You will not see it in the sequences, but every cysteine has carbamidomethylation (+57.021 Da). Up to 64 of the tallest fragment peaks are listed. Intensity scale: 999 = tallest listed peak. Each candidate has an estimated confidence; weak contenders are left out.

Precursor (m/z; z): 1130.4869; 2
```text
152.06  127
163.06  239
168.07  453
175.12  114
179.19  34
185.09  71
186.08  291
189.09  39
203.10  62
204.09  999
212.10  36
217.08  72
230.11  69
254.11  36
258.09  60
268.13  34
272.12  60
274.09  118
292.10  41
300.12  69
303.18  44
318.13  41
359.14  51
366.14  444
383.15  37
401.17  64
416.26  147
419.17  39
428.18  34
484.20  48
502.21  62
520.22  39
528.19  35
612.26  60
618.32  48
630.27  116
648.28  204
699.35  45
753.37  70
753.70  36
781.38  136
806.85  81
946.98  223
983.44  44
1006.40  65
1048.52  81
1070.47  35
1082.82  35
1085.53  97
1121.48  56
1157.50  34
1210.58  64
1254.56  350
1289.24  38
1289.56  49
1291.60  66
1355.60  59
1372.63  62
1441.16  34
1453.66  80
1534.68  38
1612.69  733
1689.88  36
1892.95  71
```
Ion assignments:
| m/z | ion |
|---|---|
| 175.12 | y1 +R |
| 303.18 | y2 +Q |
| 416.26 | y3 +L |
| 618.32 | y5 +SD |
| 781.38 | y6 +Y |
| 983.44 | y8 +SD |
| 1070.47 | y9 +S |
| 1157.50 | y10 +S |
| 1254.56 | y11 +P |
| 1355.60 | y12 +T |
| 1612.69 | y14 +PC |
| 806.85 | y14²⁺ |
| 203.10 | b2 +TT |
| 419.17 | b4 +SE |
| 520.22 | b5 +T |
| 648.28 | b6 +Q |
| 1006.40 | b9 +PCT |
| 185.09 | b2-H2O |
| 272.12 | b3-H2O |
| 401.17 | b4-H2O |
| 502.21 | b5-H2O |
| 630.27 | b6-H2O |
| 1121.48 | parent-H2O²⁺ |
| 300.12 | internal-TSE-H2O |
| 318.13 | internal-TSE |
| 359.14 | internal-PCT |
Best hit: TTSETQPCTPSSSDYSDLQR
Probability correct: 99%
Other candidates: none
Cleavages seen: 14 of 19 | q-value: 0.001 | Observed mass: 2258.959 Da

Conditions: The peptides result from digestion with trypsin. The method of fragmentation was HCD.